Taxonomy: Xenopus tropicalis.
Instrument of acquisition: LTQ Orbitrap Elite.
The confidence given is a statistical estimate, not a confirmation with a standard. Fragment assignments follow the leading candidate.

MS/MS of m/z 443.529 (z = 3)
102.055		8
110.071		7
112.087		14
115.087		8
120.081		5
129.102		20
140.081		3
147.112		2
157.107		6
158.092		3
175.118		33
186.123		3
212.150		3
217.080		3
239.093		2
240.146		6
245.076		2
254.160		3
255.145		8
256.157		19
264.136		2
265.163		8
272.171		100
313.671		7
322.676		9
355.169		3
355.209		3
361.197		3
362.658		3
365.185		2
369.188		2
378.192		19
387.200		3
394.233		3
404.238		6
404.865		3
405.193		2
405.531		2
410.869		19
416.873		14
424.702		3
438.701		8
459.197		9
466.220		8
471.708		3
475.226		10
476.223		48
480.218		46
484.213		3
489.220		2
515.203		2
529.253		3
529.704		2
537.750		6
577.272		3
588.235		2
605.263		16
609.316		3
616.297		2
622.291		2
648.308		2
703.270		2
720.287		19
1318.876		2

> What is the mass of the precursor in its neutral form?
The value is 1327.565 Da, the product of (m/z − 1.00728) and 3.

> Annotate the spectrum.
y1	175.118
y2	272.171
y5^2	362.658
b3	361.197
b4	476.223
b5	605.263
b6	720.287
b7^2	438.701
y1-H2O	157.107
y1-NH3	158.092
y2-H2O	254.160
y2-NH3	255.145
y3-H3PO4	355.209
y4-H3PO4^2	256.157
y5-H3PO4^2	313.671
y6-H3PO4^2	378.192
y9-H3PO4^2	537.750
b4-NH3	459.197
b5-NH3	588.235
b6-NH3	703.270
b8-H3PO4^2	480.218
a5	577.272
parent-H3PO4^3	410.869
internal-DE-CO	217.080
internal-DE	245.076
imm(E)	102.055
imm(R-NH3)	112.087
imm(F)	120.081

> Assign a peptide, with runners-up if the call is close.
RGFDEDRT[+79.9663]PR
Posterior probability: 0.99

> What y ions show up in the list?
y1, y2 and y5.

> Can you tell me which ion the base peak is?
The peak at m/z 272.171 is assigned to y2, which represents the last 2 residues (PR), charge 1+.

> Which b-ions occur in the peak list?
b3, b4, b5, b6 and b7.

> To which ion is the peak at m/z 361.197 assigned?
The ion b3 accounts for m/z 361.197: the first 3 residues (RGF), charge 1+.